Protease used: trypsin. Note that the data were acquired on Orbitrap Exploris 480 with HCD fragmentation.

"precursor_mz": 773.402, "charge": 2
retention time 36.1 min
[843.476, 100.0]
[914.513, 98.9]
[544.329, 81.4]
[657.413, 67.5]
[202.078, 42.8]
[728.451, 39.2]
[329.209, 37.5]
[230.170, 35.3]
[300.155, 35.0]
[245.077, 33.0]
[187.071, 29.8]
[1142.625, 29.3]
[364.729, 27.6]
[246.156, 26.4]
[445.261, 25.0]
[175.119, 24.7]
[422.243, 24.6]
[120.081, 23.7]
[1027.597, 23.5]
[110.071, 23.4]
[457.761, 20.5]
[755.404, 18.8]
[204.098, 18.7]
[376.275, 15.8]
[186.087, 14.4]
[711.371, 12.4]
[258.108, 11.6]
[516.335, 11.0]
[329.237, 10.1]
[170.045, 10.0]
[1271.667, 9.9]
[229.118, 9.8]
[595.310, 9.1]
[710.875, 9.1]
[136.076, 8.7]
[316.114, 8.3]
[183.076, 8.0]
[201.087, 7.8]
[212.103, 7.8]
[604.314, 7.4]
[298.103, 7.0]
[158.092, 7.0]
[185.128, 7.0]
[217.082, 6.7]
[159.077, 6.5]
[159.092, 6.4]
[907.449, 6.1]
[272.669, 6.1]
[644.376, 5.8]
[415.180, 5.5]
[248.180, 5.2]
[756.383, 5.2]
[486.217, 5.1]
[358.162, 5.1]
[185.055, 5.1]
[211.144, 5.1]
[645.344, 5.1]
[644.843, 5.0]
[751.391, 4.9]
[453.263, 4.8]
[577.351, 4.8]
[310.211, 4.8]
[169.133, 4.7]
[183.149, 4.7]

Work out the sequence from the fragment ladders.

Precursor m/z = 773.402, charge = 2+, neutral mass = 1544.789 Da.

Here is the b series, read from the N-terminus and starting from a proton (1.007):
b2 445.261: +444.254 = a gap, perhaps N + T, or Q + S, after taking off the terminal +229.16
b3 544.329: +99.068 = V
b4 657.413: +113.084 = L/I
b5 728.451: +71.038 = A
b6 843.476: +115.025 = D
b7 914.513: +71.037 = A
b8 1027.597: +113.084 = L/I
b9 1142.625: +115.028 = D
b10 1271.667: +129.042 = E
Remaining mass between the last b ion and MH+ - H2O: 256.12 = perhaps Q + Q

What the steps support is (444.254 Da)VLADALDE(256.12 Da); they leave the rest open. I and L are not distinguished.

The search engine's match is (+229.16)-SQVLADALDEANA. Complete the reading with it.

444.254: (+229.16)-SQ, 444.254 by calculation
256.12: ANA, 256.117 by calculation
Whole peptide: calculated 1544.789 Da, measured 1544.789.

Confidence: 99%
Peak annotations:
183.08,internal EA-H2O
185.13,internal LA
186.09,y2-H2O
187.07,y2-NH3
201.09,internal EA
204.10,y2
217.08,internal DE-CO
229.12,internal LD
230.17,tag ion
245.08,internal DE
258.11,y3-NH3
298.10,internal DEA-H2O
300.16,internal LAD
316.11,internal DEA
358.16,internal LDE
415.18,internal DALD
445.26,b2
516.34,a3
544.33,b3
657.41,b4
728.45,b5
843.48,b6
914.51,b7
1027.60,b8
1142.63,b9
1271.67,b10